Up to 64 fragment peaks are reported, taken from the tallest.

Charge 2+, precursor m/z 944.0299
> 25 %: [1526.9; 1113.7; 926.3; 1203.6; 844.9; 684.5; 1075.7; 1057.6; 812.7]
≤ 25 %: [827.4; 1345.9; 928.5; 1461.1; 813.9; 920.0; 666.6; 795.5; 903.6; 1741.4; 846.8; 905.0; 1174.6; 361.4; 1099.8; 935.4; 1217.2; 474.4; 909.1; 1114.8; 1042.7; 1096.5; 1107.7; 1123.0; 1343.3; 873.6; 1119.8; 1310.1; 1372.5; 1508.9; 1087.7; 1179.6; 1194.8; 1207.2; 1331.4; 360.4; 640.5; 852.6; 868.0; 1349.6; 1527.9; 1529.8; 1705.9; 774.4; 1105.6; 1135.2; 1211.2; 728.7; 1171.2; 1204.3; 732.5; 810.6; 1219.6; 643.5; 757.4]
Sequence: TVLIDTMATEQPIITIK, very strong, 99%
Calculated monoisotopic mass: 1886.0435 Da
Precursor error: +1.0 ppm
Backbone bonds with an ion: 9 of 16
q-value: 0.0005
Observed mass: 1886.045 Da
Residues the ladder does not order: T1-I4, T9-E10, P12-I13, T15-K17
Peak identities: y3 (361.4), y4 (474.4), y6 (684.5), y7 (812.7), y9 (1042.7), y10 (1113.7), y12 (1345.9), y13 (1461.1), b6 (643.5), b7 (774.4), b10 (1075.7), b11 (1203.6), b14 (1526.9), y6-H2O (666.6), b9-H2O (928.5), b10-H2O (1057.6), b14-H2O (1508.9), precursor-H2O++ (935.4), y10 isotope (1114.8), b14 isotope (1527.9)

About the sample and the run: Species listed for the study: Bathymodiolus thermophilus and Bathymodiolus azoricus. Recorded for this sample: material: gill tissue. Enzymatic digestion was performed using trypsin. Fragments were measured at unit resolution, so match them within 0.5 m/z.